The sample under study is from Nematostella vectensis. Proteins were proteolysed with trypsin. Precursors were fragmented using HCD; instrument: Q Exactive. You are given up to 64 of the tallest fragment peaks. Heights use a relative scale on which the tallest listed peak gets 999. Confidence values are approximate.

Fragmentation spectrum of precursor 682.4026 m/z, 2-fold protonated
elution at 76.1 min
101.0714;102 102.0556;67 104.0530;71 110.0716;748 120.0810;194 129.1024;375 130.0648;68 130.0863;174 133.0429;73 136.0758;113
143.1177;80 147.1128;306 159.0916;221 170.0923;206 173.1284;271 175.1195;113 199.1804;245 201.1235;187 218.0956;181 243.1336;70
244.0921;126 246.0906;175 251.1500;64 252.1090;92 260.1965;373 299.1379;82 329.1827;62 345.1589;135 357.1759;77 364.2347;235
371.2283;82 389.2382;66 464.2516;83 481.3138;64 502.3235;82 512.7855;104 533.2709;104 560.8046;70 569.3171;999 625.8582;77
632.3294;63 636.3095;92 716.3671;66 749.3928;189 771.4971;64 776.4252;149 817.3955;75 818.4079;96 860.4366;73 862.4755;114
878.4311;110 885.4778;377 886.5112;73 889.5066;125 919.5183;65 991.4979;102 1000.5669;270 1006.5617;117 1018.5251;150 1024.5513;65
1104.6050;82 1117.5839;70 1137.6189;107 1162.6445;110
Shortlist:
1) LIHNDGVILELK, probability 99%
Cleavages seen: 9 of 11
Precursor neutral mass: 1362.791 Da
Order not shown by the fragments: N4-D5, G6-V7
Fragment matches:
- 102.0556: Imm-E
- 110.0716: Imm-H
- 129.1024: y1-H2O
- 130.0863: y1-NH3
- 147.1128: y1
- 199.1804: a2
- 243.1336: internal-LE
- 251.1500: internal-IH
- 252.1090: internal-HN
- 260.1965: y2
- 364.2347: b3
- 371.2283: y3-H2O
- 389.2382: y3
- 502.3235: y4
- 560.8046: y10-NH3²⁺
- 569.3171: y10²⁺
- 625.8582: y11²⁺
- 749.3928: b7
- 771.4971: y7
- 862.4755: b8
- 1000.5669: y9
- 1104.6050: b10
- 1137.6189: y10